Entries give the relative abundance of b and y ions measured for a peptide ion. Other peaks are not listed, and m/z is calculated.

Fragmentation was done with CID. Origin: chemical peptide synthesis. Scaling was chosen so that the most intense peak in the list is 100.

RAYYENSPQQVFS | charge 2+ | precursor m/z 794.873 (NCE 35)
[
- 253.1183,3 [y2]
- 352.1867,1 [y3]
- 391.2088,4 [b3]
- 480.2453,3 [y4]
- 554.2722,4 [b4]
- 555.2542,2 [b9^2]
- 619.2834,17 [b10^2]
- 668.8177,99 [b11^2]
- 683.3148,5 [b5]
- 705.3566,12 [y6]
- 742.3519,100 [b12^2]
- 884.3897,14 [b7]
- 906.4316,1 [y8]
- 1035.4741,2 [y9]
- 1109.5011,5 [b9]
- 1198.5375,2 [y10]
- 1237.5596,9 [b10]
- 1336.6281,11 [b11]
]

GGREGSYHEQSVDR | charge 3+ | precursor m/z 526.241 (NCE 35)
[
- 175.1190,21 [y1]
- 271.1513,3 [b3]
- 272.6273,2 [b6^2]
- 290.1459,8 [y2]
- 302.6561,1 [y5^2]
- 367.1774,1 [y6^2]
- 389.2143,8 [y3]
- 400.1939,17 [b4]
- 422.6884,68 [b8^2]
- 435.7068,42 [y7^2]
- 457.2154,3 [b5]
- 476.2463,41 [y4]
- 487.2097,100 [b9^2]
- 517.2385,16 [y8^2]
- 544.2474,5 [b6]
- 551.2390,39 [b10^2]
- 560.7545,2 [y9^2]
- 589.2653,13 [y10^2]
- 594.7551,11 [b11^2]
- 604.3049,61 [y5]
- 644.2892,4 [b12^2]
- 653.7866,11 [y11^2]
- 701.8027,48 [b13^2]
- 707.3107,46 [b7]
- 731.8371,1 [y12^2]
- 733.3475,82 [y6]
- 844.3696,14 [b8]
- 870.4064,4 [y7]
- 973.4122,4 [b9]
]

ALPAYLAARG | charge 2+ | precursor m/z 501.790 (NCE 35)
[
- 185.1284,2 [b2]
- 232.1404,1 [y2]
- 303.1775,3 [y3]
- 353.2183,1 [b4]
- 374.2146,4 [y4]
- 409.7296,100 [y8^2]
- 464.2742,27 [b9^2]
- 487.2987,3 [y5]
- 516.2817,2 [b5]
- 629.3657,2 [b6]
- 650.3621,2 [y6]
- 700.4028,3 [b7]
- 771.4399,2 [b8]
- 818.4519,10 [y8]
]

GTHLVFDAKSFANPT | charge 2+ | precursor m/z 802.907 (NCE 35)
[
- 296.1353,14 [b3]
- 331.1612,9 [y3]
- 382.7005,1 [y7^2]
- 402.1983,3 [y4]
- 409.2194,28 [b4]
- 508.2878,48 [b5]
- 549.2667,4 [y5]
- 598.8010,2 [y11^2]
- 602.3115,6 [b11^2]
- 636.2988,10 [y6]
- 637.8300,11 [b12^2]
- 655.3562,25 [b6]
- 694.8515,34 [b13^2]
- 723.8724,29 [y13^2]
- 743.3779,41 [b14^2]
- 764.3937,16 [y7]
- 770.3832,26 [b7]
- 774.3963,2 [y14^2]
- 835.4308,26 [y8]
- 841.4203,25 [b8]
- 950.4578,30 [y9]
- 969.5153,15 [b9]
- 1056.5472,8 [b10]
- 1097.5262,87 [y10]
- 1196.5946,45 [y11]
- 1203.6157,14 [b11]
- 1274.6528,35 [b12]
- 1309.6787,16 [y12]
- 1388.6957,100 [b13]
]

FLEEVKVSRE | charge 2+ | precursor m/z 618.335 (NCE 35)
[
- 261.1598,23 [b2]
- 304.1616,5 [y2]
- 359.2163,4 [y6^2]
- 373.7078,5 [b6^2]
- 390.2024,45 [b3]
- 391.1936,59 [y3]
- 423.7376,12 [y7^2]
- 488.2589,84 [y8^2]
- 490.2620,79 [y4]
- 519.2449,35 [b4]
- 544.8010,100 [y9^2]
- 717.4254,67 [y6]
- 746.4083,5 [b6]
- 845.4767,25 [b7]
- 846.4680,51 [y7]
- 932.5088,7 [b8]
- 975.5106,57 [y8]
- 1088.6099,4 [b9]
]